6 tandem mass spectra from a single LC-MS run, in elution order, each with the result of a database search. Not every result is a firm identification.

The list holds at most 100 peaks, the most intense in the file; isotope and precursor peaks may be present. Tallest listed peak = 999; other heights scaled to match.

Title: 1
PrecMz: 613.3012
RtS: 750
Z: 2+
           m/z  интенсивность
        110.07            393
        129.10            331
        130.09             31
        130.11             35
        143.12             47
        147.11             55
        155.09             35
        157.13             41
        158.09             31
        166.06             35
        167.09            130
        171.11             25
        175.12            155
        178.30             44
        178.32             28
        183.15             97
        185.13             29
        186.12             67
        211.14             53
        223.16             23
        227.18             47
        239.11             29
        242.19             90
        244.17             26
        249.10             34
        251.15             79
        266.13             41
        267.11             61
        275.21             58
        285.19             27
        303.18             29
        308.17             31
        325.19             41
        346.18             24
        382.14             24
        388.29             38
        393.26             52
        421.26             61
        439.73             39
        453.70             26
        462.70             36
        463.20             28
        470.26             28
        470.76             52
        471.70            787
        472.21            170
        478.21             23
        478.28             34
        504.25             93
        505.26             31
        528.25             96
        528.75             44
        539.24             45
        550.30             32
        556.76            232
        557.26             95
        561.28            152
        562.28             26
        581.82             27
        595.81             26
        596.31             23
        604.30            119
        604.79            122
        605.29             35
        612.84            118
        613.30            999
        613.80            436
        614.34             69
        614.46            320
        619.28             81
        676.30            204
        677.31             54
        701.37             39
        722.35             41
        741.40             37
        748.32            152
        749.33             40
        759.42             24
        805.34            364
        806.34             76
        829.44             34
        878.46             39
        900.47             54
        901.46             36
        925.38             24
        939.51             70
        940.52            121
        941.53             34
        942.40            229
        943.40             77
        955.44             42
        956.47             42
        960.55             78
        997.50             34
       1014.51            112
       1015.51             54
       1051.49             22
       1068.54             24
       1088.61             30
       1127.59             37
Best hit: LGIHED[+57.0215]SQNR, probability 70%
Annotation: imm(H) at 110.07 | a2 at 143.12 | y1-NH3 at 158.09 | b2 at 171.11 | y1 at 175.12 | IH-CO internal at 223.16 | HE-CO internal at 239.11 | HE-H2O internal at 249.10 | IH internal at 251.15 | HE internal at 267.11 | GIH internal at 308.17 | a4 at 393.26 | b4 at 421.26 | y7-H2O(2+) at 462.70 | y7(2+) at 471.70 | y7(2+) 13C at 472.21 | y4 at 504.25 | y4 13C at 505.26 | y8(2+) at 528.25 | y8(2+) 13C at 528.75 | b5 at 550.30 | y9(2+) at 556.76 | y9(2+) 13C at 557.26 | p-NH3(2+) at 604.79 | p-NH3(2+) 13C at 605.29 | p(2+) at 613.30 | p(2+) 13C at 613.80 | y5 at 676.30 | b6 at 722.35 | y6 at 805.34 | y6 13C at 806.34 | y7-NH3 at 925.38 | y7 at 942.40 | y7 13C at 943.40 | b9 at 1051.49

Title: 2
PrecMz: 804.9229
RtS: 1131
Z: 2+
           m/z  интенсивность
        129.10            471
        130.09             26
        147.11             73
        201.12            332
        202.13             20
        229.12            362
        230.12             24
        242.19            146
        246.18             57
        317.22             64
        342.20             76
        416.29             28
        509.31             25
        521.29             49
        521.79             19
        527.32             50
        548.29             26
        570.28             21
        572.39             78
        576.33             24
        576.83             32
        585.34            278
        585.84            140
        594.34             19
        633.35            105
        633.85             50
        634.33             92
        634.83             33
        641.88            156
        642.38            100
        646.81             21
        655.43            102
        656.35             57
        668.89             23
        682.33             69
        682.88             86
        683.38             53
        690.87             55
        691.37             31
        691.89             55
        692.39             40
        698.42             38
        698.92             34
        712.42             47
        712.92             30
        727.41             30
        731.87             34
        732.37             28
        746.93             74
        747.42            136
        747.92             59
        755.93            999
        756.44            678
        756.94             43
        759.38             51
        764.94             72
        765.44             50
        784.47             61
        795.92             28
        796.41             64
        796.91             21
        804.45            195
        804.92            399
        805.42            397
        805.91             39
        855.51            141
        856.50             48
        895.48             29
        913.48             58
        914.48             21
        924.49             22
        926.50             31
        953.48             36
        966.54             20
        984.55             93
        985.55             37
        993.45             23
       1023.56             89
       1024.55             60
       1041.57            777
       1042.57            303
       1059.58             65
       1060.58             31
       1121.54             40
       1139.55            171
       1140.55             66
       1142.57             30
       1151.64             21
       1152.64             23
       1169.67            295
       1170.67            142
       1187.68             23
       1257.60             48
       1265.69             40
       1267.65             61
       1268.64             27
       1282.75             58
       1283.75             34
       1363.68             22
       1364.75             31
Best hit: DIIKGEAET[+79.9663]RVAVK, probability 99%
Explained intensity: 84%
Cleavages seen: 11 of 13
Annotation: y1-H2O at 129.10 | y1-NH3 at 130.09 | y1 at 147.11 | a2 at 201.12 | a2 13C at 202.13 | b2 at 229.12 | b2 13C at 230.12 | IK internal at 242.19 | y2 at 246.18 | y3 at 317.22 | b3 at 342.20 | y4 at 416.29 | b5-H2O at 509.31 | y10-H3PO4(2+) at 521.29 | y10-H3PO4(2+) 13C at 521.79 | b5 at 527.32 | b10-H3PO4(2+) at 548.29 | y10(2+) at 570.28 | y5 at 572.39 | y11-H3PO4(2+) at 585.34 | y11-H3PO4(2+) 13C at 585.84 | b12-H3PO4(2+) at 633.35 | b12-H3PO4(2+) 13C at 633.85 | y11(2+) at 634.33 | y11(2+) 13C at 634.83 | y12-H3PO4(2+) at 641.88 | y12-H3PO4(2+) 13C at 642.38 | b11(2+) at 646.81 | y6-H3PO4 at 655.43 | b12(2+) at 682.33 | b13-H3PO4(2+) at 682.88 | b13-H3PO4(2+) 13C at 683.38 | y12(2+) at 690.87 | y12(2+) 13C at 691.37 | y13-H3PO4(2+) at 698.42 | y13-H3PO4(2+) 13C at 698.92 | b7 at 727.41 | b13(2+) at 731.87 | b13(2+) 13C at 732.37 | p-H3PO4(2+) at 755.93 | p-H3PO4(2+) 13C at 756.44 | p-H3PO4(2+) 13C2 at 756.94 | y7-H3PO4 at 784.47 | p-H2O(2+) at 795.92 | p-NH3(2+) at 796.41 | p-NH3(2+) 13C at 796.91 | p(2+) at 804.92 | p(2+) 13C at 805.42 | y8-H3PO4 at 855.51 | y8-H3PO4 13C at 856.50 | y8 at 953.48 | y9-H3PO4 at 984.55 | y9-H3PO4 13C at 985.55 | y10-H3PO4 at 1041.57 | y10-H3PO4 13C at 1042.57 | y10-H2O at 1121.54 | y10 at 1139.55 | y10 13C at 1140.55 | y11-H3PO4 at 1169.67 | y11-H3PO4 13C at 1170.67 | b12-H3PO4 at 1265.69 | y11 at 1267.65 | y12-H3PO4 at 1282.75 | b12 at 1363.68 | b13-H3PO4 at 1364.75

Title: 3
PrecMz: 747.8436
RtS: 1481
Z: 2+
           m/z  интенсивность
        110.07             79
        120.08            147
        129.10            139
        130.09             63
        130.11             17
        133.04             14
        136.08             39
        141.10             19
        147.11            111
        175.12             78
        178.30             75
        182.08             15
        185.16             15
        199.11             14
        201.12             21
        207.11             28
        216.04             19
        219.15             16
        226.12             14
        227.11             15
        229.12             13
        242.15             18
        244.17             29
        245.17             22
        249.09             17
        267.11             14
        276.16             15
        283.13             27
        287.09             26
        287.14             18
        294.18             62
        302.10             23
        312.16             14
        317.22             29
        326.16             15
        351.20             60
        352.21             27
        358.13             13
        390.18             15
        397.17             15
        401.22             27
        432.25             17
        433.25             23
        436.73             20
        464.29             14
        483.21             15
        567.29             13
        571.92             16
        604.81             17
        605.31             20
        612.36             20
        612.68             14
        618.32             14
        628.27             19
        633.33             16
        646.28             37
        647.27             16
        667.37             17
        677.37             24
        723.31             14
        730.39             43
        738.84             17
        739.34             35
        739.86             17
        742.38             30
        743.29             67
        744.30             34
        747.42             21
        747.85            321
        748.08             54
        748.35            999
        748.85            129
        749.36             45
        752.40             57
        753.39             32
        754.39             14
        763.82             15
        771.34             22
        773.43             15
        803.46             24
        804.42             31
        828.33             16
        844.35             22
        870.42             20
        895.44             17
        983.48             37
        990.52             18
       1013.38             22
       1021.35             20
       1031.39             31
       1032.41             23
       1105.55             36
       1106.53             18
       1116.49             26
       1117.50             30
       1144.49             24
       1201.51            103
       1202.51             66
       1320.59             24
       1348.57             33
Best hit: [+27.9949]-EEAGGRDGGSSLGFK, probability 85%
Explained intensity: 36%
Cleavages seen: 8 of 14
Annotation: imm(F) at 120.08 | y1-H2O at 129.10 | y1-NH3 at 130.09 | y1-H2O 13C at 130.11 | y1 at 147.11 | b2 at 287.09 | y2 at 294.18 | y3 at 351.20 | y3 13C at 352.21 | b3 at 358.13 | y4 at 464.29 | y13(2+) at 604.81 | y13(2+) 13C at 605.31 | b6 at 628.27 | y7-H2O at 677.37 | p-H2O(2+) at 738.84 | p-NH3(2+) at 739.34 | b7 at 743.29 | b7 13C at 744.30 | p(2+) at 747.85 | y8 at 752.40 | b11-H2O at 1013.38 | b11 at 1031.39 | b12 at 1144.49 | b13 at 1201.51 | b13 13C at 1202.51 | a14 at 1320.59 | b14 at 1348.57

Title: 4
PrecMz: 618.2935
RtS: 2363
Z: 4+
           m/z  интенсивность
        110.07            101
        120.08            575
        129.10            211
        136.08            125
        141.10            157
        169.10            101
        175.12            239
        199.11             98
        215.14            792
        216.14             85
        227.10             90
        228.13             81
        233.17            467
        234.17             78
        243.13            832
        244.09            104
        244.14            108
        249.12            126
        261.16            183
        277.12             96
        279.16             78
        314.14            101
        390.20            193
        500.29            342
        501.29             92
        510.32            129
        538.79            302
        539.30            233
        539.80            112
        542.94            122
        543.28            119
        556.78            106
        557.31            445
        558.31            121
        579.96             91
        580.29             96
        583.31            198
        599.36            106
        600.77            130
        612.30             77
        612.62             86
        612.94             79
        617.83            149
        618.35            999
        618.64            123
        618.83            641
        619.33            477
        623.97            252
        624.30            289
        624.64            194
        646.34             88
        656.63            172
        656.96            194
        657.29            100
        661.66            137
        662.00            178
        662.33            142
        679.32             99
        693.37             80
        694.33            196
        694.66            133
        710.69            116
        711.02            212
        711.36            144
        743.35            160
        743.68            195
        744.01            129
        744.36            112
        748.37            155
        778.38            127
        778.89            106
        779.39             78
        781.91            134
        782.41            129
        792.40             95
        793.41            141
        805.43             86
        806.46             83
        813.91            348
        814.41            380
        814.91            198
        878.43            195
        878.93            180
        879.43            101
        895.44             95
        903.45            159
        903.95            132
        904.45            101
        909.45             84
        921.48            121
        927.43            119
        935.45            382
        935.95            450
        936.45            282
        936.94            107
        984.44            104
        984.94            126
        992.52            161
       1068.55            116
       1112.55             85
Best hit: IEFLNEAS[+79.9663]VM[+15.9949]KGFTC[+57.0215]HHVVR, probability 95%
Explained intensity: 39%
Cleavages seen: 8 of 19
Annotation: imm(H) at 110.07 | imm(F) at 120.08 | y1 at 175.12 | a2 at 215.14 | a2 13C at 216.14 | b2 at 243.13 | b2 13C at 244.14 | b3 at 390.20 | y4 at 510.32 | y9(2+) at 556.78 | y16(3+) at 656.63 | y16(3+) 13C at 656.96 | y11(2+) at 694.33 | y18(3+) at 743.35 | y18(3+) 13C at 743.68 | y13-H3PO4(2+) at 778.38 | y13-H3PO4(2+) 13C at 778.89 | y13-H3PO4(2+) 13C2 at 779.39 | y14-H3PO4(2+) at 813.91 | y14-H3PO4(2+) 13C at 814.41 | y14-H3PO4(2+) 13C2 at 814.91 | y15-H3PO4(2+) at 878.43 | y15-H3PO4(2+) 13C at 878.93 | y15-H3PO4(2+) 13C2 at 879.43 | y15(2+) at 927.43 | y16-H3PO4(2+) at 935.45 | y16-H3PO4(2+) 13C at 935.95 | y16-H3PO4(2+) 13C2 at 936.45 | y16-H3PO4(2+) 13C3 at 936.94 | y16(2+) at 984.44 | y16(2+) 13C at 984.94 | y9 at 1112.55

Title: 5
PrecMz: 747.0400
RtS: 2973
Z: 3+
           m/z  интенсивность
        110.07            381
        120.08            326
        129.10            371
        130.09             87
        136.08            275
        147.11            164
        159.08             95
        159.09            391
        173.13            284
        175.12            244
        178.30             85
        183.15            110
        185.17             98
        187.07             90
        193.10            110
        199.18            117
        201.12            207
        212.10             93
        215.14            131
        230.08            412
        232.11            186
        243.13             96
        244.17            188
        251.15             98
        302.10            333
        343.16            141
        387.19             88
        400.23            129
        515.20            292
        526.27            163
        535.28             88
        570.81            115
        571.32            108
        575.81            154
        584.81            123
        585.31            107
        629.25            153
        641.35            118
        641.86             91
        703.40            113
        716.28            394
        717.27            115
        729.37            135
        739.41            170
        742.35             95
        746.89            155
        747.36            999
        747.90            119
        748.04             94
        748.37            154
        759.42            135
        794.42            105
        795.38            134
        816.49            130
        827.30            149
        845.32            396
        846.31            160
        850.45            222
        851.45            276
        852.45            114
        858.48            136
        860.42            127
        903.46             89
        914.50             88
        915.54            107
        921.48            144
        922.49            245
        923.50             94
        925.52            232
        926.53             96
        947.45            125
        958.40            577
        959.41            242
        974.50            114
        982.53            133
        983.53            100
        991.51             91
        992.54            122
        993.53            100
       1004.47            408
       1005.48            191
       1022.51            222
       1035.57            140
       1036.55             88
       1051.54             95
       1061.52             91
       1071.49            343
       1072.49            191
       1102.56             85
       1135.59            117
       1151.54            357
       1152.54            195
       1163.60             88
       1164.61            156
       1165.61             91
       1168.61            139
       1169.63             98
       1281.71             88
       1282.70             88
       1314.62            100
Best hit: RKDPELWGSVLLESNPY[+79.9663]R, probability 99%
Explained intensity: 32%
Cleavages seen: 12 of 17
Annotation: imm(Y) at 136.08 | imm(W) at 159.09 | y1 at 175.12 | b3 at 400.23 | y3 at 515.20 | b9-H2O(2+) at 526.27 | b9(2+) at 535.28 | b10-H2O(2+) at 575.81 | b10(2+) at 584.81 | b10(2+) 13C at 585.31 | y4 at 629.25 | b11(2+) at 641.35 | b11(2+) 13C at 641.86 | y5 at 716.28 | b6 at 739.41 | y6-H2O at 827.30 | y6 at 845.32 | y6 13C at 846.31 | y7 at 958.40 | y7 13C at 959.41 | b8 at 982.53 | b8 13C at 983.53 | b9-H2O at 1051.54 | y8 at 1071.49 | y8 13C at 1072.49 | b10 at 1168.61 | b11 at 1281.71 | b11 13C at 1282.70 | y11 at 1314.62

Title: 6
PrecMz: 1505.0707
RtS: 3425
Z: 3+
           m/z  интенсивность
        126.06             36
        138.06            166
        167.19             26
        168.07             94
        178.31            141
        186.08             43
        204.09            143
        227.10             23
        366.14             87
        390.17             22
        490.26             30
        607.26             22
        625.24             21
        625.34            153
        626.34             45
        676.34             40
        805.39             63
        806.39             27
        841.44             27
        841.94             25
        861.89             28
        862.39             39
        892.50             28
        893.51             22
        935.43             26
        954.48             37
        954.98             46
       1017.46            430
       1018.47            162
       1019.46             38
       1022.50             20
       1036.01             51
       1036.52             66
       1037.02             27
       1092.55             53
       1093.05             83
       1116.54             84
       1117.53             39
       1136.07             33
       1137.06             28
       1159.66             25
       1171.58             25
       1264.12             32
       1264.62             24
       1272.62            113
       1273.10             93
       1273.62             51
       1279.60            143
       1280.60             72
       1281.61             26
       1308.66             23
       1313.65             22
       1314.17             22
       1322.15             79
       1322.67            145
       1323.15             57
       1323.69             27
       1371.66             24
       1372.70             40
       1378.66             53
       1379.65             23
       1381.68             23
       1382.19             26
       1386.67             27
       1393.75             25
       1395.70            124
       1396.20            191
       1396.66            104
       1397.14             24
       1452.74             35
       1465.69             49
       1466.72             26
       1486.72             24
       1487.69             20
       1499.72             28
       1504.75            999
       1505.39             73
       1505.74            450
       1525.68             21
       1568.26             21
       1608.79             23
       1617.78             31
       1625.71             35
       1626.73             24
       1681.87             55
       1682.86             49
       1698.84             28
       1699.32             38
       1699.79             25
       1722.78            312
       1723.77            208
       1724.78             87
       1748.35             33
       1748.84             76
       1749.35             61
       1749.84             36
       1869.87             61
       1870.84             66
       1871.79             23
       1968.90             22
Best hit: KRQPDGPLGPLYASSNPEYLSASDVFPC[+57.0215]SVYVPDEWEVSR selected as M+1, probability 90%
Explained intensity: 49%
Cleavages seen: 22 of 39
Annotation: PE internal at 227.10 | PEY internal at 390.17 | y4 at 490.26 | b5 at 625.34 | b5 13C at 626.34 | y5 at 676.34 | y6 at 805.39 | y6 13C at 806.39 | b16(2+) at 841.44 | b16(2+) 13C at 841.94 | y14(2+) at 861.89 | y14(2+) 13C at 862.39 | b8 at 892.50 | b8 13C at 893.51 | y15(2+) at 935.43 | b18(2+) at 954.48 | b18(2+) 13C at 954.98 | y8 at 1017.46 | y8 13C at 1018.47 | b19(2+) at 1036.01 | b19(2+) 13C at 1036.52 | b19(2+) 13C2 at 1037.02 | b20(2+) at 1092.55 | b20(2+) 13C at 1093.05 | y9 at 1116.54 | y9 13C at 1117.53 | b21(2+) at 1136.07 | b11 at 1159.66 | b22(2+) at 1171.58 | b24-NH3(2+) at 1264.12 | b24-NH3(2+) 13C at 1264.62 | b24(2+) at 1272.62 | y10 at 1279.60 | y10 13C at 1280.60 | y10 13C2 at 1281.61 | b25-NH3(2+) at 1313.65 | b25-NH3(2+) 13C at 1314.17 | b25(2+) at 1322.15 | b25(2+) 13C at 1322.67 | y11 at 1378.66 | b26-H2O(2+) at 1386.67 | b13 at 1393.75 | b26(2+) at 1395.70 | b26(2+) 13C at 1396.20 | y12 at 1465.69 | b30-NH3(2+) at 1608.79 | y13 at 1625.71 | y13 13C at 1626.73 | b16 at 1681.87 | b16 13C at 1682.86 | b31(2+) at 1698.84 | y14 at 1722.78 | b32(2+) at 1748.35 | y15 at 1869.87 | y16 at 1968.90

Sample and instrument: Species of origin: Homo sapiens. The study asks whether phenylalanine impairs insulin signalling by modifying the insulin receptor. FLAG-tagged insulin receptor was expressed in HepG2 cells grown without or with methyl-phenylalanine, immunoprecipitated and analysed by LC-MS/MS to detect phenylalanylation of lysine 1057/1079 of the receptor beta chain. Sample details: strain: HepG2; material: cells; genotype: ectopic expression of FLAG-tagged insulin receptor; extract: anti-FLAG immunoprecipitation of insulin receptor, on-bead trypsin digest. The proteins were cleaved with trypsin. The mass spectrometer used was Orbitrap Fusion Lumos, with HCD as the fragmentation method.